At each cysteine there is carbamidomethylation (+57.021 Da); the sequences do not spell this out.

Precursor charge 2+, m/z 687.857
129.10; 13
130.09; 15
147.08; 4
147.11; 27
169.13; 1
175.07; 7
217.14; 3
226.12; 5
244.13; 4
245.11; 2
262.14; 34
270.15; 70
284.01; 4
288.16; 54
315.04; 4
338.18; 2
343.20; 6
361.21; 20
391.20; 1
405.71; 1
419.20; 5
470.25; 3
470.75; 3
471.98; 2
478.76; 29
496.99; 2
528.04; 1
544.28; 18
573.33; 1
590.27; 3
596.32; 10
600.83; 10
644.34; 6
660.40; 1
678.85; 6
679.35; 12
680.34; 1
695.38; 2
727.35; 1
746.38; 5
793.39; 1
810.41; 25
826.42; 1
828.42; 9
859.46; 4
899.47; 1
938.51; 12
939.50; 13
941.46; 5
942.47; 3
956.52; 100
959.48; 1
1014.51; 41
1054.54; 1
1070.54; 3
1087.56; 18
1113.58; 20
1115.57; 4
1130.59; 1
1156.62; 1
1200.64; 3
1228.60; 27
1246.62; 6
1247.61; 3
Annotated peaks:
147.11 → y1 +K
262.14 → y2 +D
361.21 → y3 +V
590.27 → y5 +ND
746.38 → y6 +R
859.46 → y7 +L
956.52 → y8 +P
478.76 → y8++
1087.56 → y9 +M
544.28 → y9++
1200.64 → y10 +L
600.83 → y10++
644.34 → y11++ +S
175.07 → b2 +SS
288.16 → b3 +L
419.20 → b4 +M
899.47 → b8
1014.51 → b9 +D
1113.58 → b10 +V
1228.60 → b11 +D
129.10 → y1-H2O
130.09 → y1-NH3
244.13 → y2-H2O
245.11 → y2-NH3
343.20 → y3-H2O
938.51 → y8-H2O
939.50 → y8-NH3
470.25 → y8-NH3++
1070.54 → y9-NH3
270.15 → b3-H2O
147.08 → a2
391.20 → a4
678.85 → p-H2O++
679.35 → p-NH3++
596.32 → internal PLRND
695.38 → internal PLRNDV
470.75 → y8-NH3++ isotope
ID: SSLMPLRNDVDK
How sure: very high
Not ruled out: n/a
Modifications: none
Molecular formula: C57H99N17O20S
Explained intensity: 87%
Backbone bonds with an ion: 11 of 11
From protein: Solute carrier family 2, facilitated glucose transporter member 12 (SLC2A12, Q8TD20)
Taxon: Homo sapiens
Neutral mass: 1373.699 Da
Order taken from the database: none

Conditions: This one is from Homo sapiens. Cleaved with trypsin. Fragmentation technique: HCD.